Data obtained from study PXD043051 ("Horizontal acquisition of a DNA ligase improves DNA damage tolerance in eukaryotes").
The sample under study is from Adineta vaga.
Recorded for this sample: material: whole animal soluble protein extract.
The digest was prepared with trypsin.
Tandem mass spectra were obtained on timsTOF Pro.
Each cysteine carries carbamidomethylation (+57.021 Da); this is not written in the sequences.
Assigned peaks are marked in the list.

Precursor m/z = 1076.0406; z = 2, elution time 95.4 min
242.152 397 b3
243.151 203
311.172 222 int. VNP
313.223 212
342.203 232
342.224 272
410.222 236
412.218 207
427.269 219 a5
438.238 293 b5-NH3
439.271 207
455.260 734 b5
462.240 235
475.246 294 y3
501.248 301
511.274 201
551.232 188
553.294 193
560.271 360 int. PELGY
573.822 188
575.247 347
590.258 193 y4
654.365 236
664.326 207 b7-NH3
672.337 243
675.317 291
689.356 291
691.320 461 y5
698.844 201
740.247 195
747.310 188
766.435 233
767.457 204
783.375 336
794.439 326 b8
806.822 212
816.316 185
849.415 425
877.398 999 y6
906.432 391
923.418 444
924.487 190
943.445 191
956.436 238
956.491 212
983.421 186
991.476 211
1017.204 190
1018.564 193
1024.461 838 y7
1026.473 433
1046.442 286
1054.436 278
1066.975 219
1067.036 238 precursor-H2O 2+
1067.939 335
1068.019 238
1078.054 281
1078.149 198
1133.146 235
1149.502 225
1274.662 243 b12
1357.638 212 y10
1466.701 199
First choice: GIAVNPELGYIFWTDWNR
Chance of being right: 0.90
Elemental formula: C102H143N25O27; Theoretical neutral mass: 2150.0585 Da; Mass error: +3.8 ppm; Explained intensity: 35%; Neutral mass: 2150.067 Da